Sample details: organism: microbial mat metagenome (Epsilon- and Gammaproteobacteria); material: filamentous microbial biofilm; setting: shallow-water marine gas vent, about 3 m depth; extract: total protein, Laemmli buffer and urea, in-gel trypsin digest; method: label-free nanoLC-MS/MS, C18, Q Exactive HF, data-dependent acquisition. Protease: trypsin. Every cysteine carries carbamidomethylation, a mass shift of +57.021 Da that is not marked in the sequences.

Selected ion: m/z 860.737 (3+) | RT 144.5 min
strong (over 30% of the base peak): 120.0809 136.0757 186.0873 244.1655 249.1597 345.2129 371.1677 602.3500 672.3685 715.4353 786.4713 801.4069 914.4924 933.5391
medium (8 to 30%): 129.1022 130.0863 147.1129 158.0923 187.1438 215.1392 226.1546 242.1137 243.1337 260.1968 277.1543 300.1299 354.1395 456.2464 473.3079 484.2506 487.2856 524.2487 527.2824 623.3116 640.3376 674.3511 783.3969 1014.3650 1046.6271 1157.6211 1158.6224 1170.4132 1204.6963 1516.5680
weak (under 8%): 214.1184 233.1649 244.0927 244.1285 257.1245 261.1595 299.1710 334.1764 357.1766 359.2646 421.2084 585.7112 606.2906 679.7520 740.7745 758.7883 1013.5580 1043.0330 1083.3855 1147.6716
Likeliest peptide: YLGSCSGCESSSTGTLFAIENVLK
Match confidence: 99%
Molecular formula: C109H174N28O40S2
Calculated monoisotopic mass: 2579.1884 Da
Share of listed intensity explained: 58%
Bond coverage: 15 of 23
Observed mass: 2579.189 Da
Specificity: one end was not made by the enzyme
Order taken from the database: Y1-L2, C5-E9, S10-T13
Peaks accounted for: 120.0809 is F immonium, 129.1022 is y(1)-H2O, 130.0863 is y(1)-NH3, 136.0757 is Y immonium, 147.1129 is y(1), 187.1438 is int(TL-CO), 214.1184 is int(NV), 215.1392 is int(TL), 233.1649 is int(LF-CO), 243.1337 is int(IE), 244.0927 is int(EN), 249.1597 is a(2), 260.1968 is y(2), 261.1595 is int(LF), 277.1543 is b(2), 334.1764 is b(3), 357.1766 is int(IEN), 359.2646 is y(3), 421.2084 is b(4), 456.2464 is int(IENV), 473.3079 is y(4), 602.3500 is y(5), 715.4353 is y(6), 786.4713 is y(7), 933.5391 is y(8), 1014.3650 is b(9), 1046.6271 is y(9), 1083.3855 is b(10)-H2O, 1147.6716 is y(10), 1170.4132 is b(11)-H2O, 1204.6963 is y(11), 1516.5680 is b(15)-H2O